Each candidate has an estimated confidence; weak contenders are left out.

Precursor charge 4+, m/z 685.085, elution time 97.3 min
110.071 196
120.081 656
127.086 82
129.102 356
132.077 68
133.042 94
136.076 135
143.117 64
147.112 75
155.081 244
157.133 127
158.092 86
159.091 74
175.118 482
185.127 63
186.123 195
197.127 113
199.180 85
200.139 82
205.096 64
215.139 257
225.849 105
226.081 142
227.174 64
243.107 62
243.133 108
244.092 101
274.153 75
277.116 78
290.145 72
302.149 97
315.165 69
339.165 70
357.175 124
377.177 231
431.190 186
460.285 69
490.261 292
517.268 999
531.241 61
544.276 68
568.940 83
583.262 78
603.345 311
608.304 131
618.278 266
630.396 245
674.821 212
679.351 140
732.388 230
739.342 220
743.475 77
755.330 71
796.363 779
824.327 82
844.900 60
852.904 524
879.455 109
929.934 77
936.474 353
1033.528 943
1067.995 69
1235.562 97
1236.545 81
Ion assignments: y1 +R (175.12) | y2 +D (290.15) | y3 +S (377.18) | y4 +L (490.26) | y5 +L (603.35) | y6 +E (732.39) | y7 +F (879.46) | y8 +G (936.47) | y9 +P (1033.53) | y9++ (517.27) | b2 +GK (186.12) | b3 +E (315.17) | b12 (1235.56) | b12++ (618.28) | b13++ +I (674.82) | b14++ +E (739.34) | b15++ +N (796.36) | b15+++ (531.24) | b16++ +L (852.90) | b16+++ (568.94) | b18++ +PG (929.93) | b20++ +FE (1068.00) | y1-NH3 (158.09) | internal PG-CO (127.09) | internal PG (155.08) | internal AI-CO (157.13) | internal AI (185.13) | internal LL-CO (199.18) | internal GF (205.10) | internal IE-CO (215.14) | internal EN-H2O (226.08) | internal LL (227.17) | internal IE (243.13) | internal EN (244.09) | internal EF (277.12) | internal PGF (302.15) | internal IEN-H2O (339.17) | internal IEN (357.18) | internal PGFE (431.19) | internal PGFEL (544.28) | Imm-F (120.08)
Shortlist:
#1 GKEDGKDSEFAAIENLPGFELLSDR	very high, 99%
Theoretical neutral mass: 2736.3243 Da
Explained intensity: 79%
Bonds covered: 15 of 24
Species: Homo sapiens
Precursor neutral mass: 2736.311 Da

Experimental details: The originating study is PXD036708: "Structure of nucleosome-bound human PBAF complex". The sample was taken from Homo sapiens. Conditions of this sample: strain: Expi293F; material: purified recombinant PBAF complex bound to acetylated nucleosome; treatment: DSS cross-linking with ADP-BeF3. Protease for the digest: trypsin. Data were collected with HCD fragmentation on Q Exactive.